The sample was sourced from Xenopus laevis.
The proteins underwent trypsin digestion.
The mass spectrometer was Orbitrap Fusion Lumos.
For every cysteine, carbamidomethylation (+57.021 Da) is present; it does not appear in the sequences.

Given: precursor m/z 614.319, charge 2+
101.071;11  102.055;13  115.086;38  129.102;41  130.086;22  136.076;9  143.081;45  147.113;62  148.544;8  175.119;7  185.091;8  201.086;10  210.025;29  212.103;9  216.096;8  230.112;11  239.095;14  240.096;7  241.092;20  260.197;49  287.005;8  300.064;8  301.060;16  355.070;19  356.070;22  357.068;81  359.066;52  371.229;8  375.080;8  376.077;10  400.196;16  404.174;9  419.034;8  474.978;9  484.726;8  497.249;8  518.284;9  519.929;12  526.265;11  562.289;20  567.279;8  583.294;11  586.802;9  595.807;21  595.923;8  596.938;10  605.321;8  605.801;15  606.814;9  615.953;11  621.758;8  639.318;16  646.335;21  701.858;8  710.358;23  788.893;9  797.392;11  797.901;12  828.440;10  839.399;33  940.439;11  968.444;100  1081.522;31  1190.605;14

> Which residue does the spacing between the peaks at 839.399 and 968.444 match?
The distance between the peaks is 129.045, which fits the residue mass of glutamate (E), 129.043.

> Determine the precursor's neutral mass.
Take the m/z, subtract 1.00728, multiply what remains by 2, and you get 1226.623 Da.

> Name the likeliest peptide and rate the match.
RNEPAAAEELK
Match probability: 99%

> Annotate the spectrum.
968.444 = b9, 147.113 = y1, 260.197 = y2, 129.102 = y1-H2O, 839.399 = b8, 1081.522 = b10, 710.358 = b7, 130.086 = y1-NH3, 639.318 = b6, 400.196 = b3, 605.801 = precursor-NH3++, 102.055 = imm(E), 828.440 = y8, 518.284 = y4, 497.249 = b4, 605.321 = precursor-H2O++, 371.229 = y3-H2O, 484.726 = b9++

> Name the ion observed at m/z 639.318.
Identity of m/z 639.318: b6 - the first 6 residues (RNEPAA), charge 1+.